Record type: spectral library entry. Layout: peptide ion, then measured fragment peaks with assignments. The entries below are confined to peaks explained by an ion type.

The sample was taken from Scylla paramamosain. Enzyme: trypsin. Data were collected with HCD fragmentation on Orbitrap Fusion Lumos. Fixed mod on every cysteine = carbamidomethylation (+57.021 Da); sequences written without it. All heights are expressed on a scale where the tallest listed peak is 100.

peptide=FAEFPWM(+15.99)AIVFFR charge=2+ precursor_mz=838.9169
120.081 / 100 <imm(F)> | 219.113 / 71 <b2+> | 191.118 / 56 <a2+> | 1118.615 / 39 <y9-CH4SO+> |
175.119 / 29 <y1+> | 159.092 / 25 <imm(W)> | 835.482 / 25 <y7-CH4SO+> | 284.139 / 22 <int. PW> |
752.445 / 20 <y6+> | 256.144 / 19 <int. PW-CO> | 348.155 / 16 <b3+> | 1021.562 / 14 <y8-CH4SO+> |
568.324 / 13 <y4+> | 469.256 / 11 <y3+> | 102.055 / 11 <imm(E)> | 201.087 / 10 <int. AE> |
249.124 / 10 <int. EF-CO> | 305.161 / 10 <y2-NH3+> | 551.298 / 8 <y4-NH3+> | 681.408 / 8 <y5+> |
431.174 / 8 <int. PWM(+15.99)> | 217.134 / 8 <int. FP-CO> | 245.129 / 7 <int. FP> | 452.229 / 7 <y3-NH3+> |
158.092 / 7 <y1-NH3+> | 322.187 / 6 <y2+> | 277.118 / 6 <int. EF> | 502.211 / 6 <int. PWM(+15.99)A> |
185.128 / 5 <int. AI>
Probability correct: 99%